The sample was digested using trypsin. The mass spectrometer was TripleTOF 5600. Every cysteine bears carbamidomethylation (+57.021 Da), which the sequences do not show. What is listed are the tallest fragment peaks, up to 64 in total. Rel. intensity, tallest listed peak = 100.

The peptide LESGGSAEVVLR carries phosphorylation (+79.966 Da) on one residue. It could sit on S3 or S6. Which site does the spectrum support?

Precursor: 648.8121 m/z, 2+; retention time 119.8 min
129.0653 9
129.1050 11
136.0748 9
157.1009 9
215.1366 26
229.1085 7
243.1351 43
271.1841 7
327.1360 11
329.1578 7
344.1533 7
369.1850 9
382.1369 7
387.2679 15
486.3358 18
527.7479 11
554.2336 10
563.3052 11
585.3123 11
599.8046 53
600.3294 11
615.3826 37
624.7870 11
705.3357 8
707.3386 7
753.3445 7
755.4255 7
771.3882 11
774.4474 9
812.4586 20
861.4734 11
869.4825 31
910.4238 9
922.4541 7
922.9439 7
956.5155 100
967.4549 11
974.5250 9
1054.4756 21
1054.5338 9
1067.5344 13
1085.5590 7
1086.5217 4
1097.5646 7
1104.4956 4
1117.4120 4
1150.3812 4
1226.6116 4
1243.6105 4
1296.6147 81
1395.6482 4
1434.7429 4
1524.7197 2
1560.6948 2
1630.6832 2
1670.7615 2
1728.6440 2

The modification is assigned to S6: LESGGS(ph)AEVVLR. The ion evidence from y8 at 910.4238 and y9 at 967.4549 matches a modified S6 and not a modification on S3.

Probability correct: 99%
Fragment matches:
a2	215.14
b2	243.14
y3	387.27
y4	486.34
y10(2+)	527.75
y5	615.38
y7-H3PO4	755.43
y8-H3PO4	812.46
y9-H3PO4	869.48
y8	910.42
y10-H3PO4	956.52
y9	967.45
y10	1054.48
y11-H3PO4	1085.56
b11-H2O	1104.50
p	1296.61